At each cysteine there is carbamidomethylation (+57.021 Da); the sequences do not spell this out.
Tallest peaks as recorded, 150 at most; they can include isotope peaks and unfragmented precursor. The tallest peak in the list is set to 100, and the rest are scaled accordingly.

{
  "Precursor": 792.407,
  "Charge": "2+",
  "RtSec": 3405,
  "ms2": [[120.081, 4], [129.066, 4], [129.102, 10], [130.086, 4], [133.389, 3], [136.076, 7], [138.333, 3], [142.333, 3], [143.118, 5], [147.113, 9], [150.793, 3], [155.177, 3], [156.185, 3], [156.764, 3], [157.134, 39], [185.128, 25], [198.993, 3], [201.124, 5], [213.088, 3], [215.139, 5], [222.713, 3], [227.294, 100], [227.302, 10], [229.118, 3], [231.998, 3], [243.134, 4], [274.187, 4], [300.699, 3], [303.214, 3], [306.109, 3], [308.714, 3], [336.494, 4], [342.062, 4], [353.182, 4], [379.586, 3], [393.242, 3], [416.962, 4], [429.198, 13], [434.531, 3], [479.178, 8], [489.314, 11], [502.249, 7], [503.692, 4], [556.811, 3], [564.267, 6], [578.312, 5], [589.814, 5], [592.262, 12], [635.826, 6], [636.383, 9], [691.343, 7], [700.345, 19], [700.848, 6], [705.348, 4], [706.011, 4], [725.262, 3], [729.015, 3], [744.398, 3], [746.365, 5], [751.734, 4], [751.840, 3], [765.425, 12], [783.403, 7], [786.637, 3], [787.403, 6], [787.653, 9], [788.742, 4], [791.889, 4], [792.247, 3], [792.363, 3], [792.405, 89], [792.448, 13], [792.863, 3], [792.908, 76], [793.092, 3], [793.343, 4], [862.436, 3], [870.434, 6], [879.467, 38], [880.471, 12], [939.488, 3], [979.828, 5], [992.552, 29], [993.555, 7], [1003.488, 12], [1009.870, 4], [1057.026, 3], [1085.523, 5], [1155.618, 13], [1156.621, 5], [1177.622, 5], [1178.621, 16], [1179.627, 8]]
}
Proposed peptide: AIEDYINEFSVRK
Conf.: firm, 99%
Modifications: none
Elemental formula: C71H110N18O23
Monoisotopic mass: 1582.7991 Da
Explained intensity: 57%
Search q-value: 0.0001
Protein: Complement component C9 (C9, P02748)
Position in protein: 497-509
Neutral mass: 1582.799 Da
Order not shown by the fragments: A1-I2, S10-V11
Fragment matches:
precursor++ 792.405
precursor++ 13C 792.908
a2 157.134
y7 879.467
y8 992.552
b2 185.128
y11++ 700.345
b4 429.198
y9 1155.618
b5 592.262
y6 765.425
y7 13C 880.471
y4 489.314
y1-H2O 129.102
y1 147.113
y5 636.383
y8 13C 993.555
Y immonium 136.076
precursor-H2O++ 783.403
y11-H2O++ 691.343
y11++ 13C 700.848
a5 564.267
y10++ 635.826
y9++ 578.312
int. IE-CO 215.139
y9 13C 1156.621
F immonium 120.081
y1-NH3 130.086
int. IE 243.134
b6 705.348
y2 303.214
y7-NH3 862.436

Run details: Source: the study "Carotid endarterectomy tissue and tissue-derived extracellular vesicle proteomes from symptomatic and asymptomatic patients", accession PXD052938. Taxon: Homo sapiens. Digestion protease: trypsin. MS instrument: Orbitrap Exploris 480 | fragmentation: HCD.